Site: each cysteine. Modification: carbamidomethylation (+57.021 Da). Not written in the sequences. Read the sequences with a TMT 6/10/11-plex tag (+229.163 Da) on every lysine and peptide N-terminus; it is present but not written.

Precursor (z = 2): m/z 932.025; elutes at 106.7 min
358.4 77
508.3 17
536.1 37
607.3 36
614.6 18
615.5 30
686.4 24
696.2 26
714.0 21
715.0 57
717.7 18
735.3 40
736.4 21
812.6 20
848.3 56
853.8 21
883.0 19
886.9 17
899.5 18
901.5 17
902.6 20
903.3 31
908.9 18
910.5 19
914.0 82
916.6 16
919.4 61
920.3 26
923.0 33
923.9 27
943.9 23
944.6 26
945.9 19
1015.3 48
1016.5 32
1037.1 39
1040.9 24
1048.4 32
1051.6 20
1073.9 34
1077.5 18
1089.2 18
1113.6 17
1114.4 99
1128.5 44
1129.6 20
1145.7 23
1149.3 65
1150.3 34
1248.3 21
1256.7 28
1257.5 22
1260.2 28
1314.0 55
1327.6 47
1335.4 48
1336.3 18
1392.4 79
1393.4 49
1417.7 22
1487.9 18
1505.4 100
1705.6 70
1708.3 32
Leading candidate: QIGSVTEAIQACK (confidence 99%)
Modified residues: only the fixed ones
Formula: C74[13C]8H141N19[15N]2O25S
Matched intensity: 49%
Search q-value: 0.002
Termini: one end was not made by the enzyme
Order not shown by the fragments: C12-K13
Assigned peaks: {"y12": 1505.4, "y11": 1392.4, "y8": 1149.3, "y6": 919.4, "y5": 848.3, "y11 iso1": 1393.4, "b8": 1015.3, "y10": 1335.4, "b11": 1327.6, "b9": 1128.5, "y4": 735.3, "y2": 536.1, "y3": 607.3, "y8 iso1": 1150.3, "precursor-H2O(2+)": 923.0, "y7": 1048.4, "b8 iso1": 1016.5, "b10": 1256.7, "b5-H2O": 696.2, "y6 iso1": 920.3, "b7": 944.6, "a5": 686.4, "b10 iso1": 1257.5, "y9": 1248.3, "y4 iso1": 736.4, "b9 iso1": 1129.6, "y10 iso1": 1336.3}

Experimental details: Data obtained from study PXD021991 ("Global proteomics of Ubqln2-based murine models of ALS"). Organisms in this study: Homo sapiens and Mus musculus. Sample details: material: hippocampus; tmt channels: Ubqln2 knockout and wild type littermates mixed; method: TMT10-plex SPS-MS3, Orbitrap Fusion; fraction: 10. The protein sample was treated with trypsin for digestion. Fragment ions were generated by CID. The fragment scans are low resolution (about ±0.5 m/z).